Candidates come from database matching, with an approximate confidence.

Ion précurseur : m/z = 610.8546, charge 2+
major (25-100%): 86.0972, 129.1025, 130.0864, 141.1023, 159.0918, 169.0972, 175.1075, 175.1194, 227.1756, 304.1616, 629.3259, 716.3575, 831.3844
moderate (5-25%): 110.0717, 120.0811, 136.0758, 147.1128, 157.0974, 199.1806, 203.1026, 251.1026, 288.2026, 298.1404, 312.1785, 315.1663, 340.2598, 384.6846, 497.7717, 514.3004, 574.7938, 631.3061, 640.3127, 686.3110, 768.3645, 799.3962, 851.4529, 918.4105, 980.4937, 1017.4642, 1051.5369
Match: LILLHGPN[Deamidated]GSAK (uncertain)
Neutral mass: 1219.695 Da
Fragment assignments:
y(1) 147.1128
y(7) 631.3061
y(8) 768.3645
y(8) 2+ 384.6846
y(10) 2+ 497.7717
b(2) 227.1756
b(3) 340.2598
y(1)-H2O 129.1025
y(1)-NH3 130.0864
a(2) 199.1806
imm L/I 86.0972
imm H 110.0717

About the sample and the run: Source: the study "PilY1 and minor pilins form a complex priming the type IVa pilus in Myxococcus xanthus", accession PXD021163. Sample species: Myxococcus xanthus DK 1622. Sample conditions: strain: DK1622 derivative. The protease here was trypsin. Source instrument: Q Exactive.